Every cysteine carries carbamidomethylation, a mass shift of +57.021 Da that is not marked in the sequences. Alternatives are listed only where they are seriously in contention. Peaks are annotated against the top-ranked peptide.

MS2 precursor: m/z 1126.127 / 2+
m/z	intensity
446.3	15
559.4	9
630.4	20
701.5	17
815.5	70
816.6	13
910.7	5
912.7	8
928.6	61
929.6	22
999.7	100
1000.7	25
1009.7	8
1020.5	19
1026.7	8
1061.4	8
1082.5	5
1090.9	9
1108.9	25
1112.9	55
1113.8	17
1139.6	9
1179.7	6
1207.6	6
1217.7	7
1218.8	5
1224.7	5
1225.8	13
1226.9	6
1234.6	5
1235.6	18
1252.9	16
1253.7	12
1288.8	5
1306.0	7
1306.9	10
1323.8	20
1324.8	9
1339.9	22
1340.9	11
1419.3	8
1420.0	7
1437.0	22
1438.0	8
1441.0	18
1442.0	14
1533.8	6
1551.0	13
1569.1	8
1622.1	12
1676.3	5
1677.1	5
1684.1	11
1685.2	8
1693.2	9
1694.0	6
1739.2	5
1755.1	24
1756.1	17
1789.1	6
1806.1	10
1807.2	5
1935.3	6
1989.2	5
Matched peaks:
- y10, 999.7
- y8, 815.5
- y9, 928.6
- y11, 1112.9
- y10 iso1, 1000.7
- y17, 1755.1
- y13, 1339.9
- b14, 1437.0
- y9 iso1, 929.6
- y6, 630.4
- b13, 1323.8
- y14, 1441.0
- y17 iso1, 1756.1
- y7, 701.5
- y11 iso1, 1113.8
- b12, 1252.9
- y4, 446.3
- y14 iso1, 1442.0
- b15, 1551.0
- y8 iso1, 816.6
- y12, 1225.8
- b16, 1622.1
- b12 iso1, 1253.7
- y13 iso1, 1340.9
- y16, 1684.1
- b18, 1806.1
- b13-NH3, 1306.9
- b13 iso1, 1324.8
- b11, 1139.6
- b17, 1693.2
- y5, 559.4
- y16 iso1, 1685.2
- b10, 1026.7
- y15, 1569.1
- b10-NH3, 1009.7
- b9, 912.7
- b14 iso1, 1438.0
- b13-H2O, 1306.0
- b18-NH3, 1789.1
- y12 iso1, 1226.9
- b19, 1935.3
- b17 iso1, 1694.0
- y9-H2O, 910.7
- b18 iso1, 1807.2
- b20-NH3, 1989.2
ID: VINGIADQTNLLALNAAIEAAR [99%]
Chemical formula: C97H167N29O32
Monoisotopic mass: 2250.2332 Da
Share of listed intensity explained: 83%
Bonds covered: 15 of 21
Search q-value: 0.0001
Precursor neutral mass: 2250.239 Da

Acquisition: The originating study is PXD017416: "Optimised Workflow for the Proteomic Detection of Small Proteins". The sample was prepared from Bacillus subtilis subsp. subtilis str. 168. Conditions of this sample: strain: 168 trp+; material: cells; extract: trypsin digest; method: LTQ Orbitrap Elite, CID. The proteins underwent trypsin digestion. Fragmentation mode: CID. Fragment tolerance: 0.5 m/z.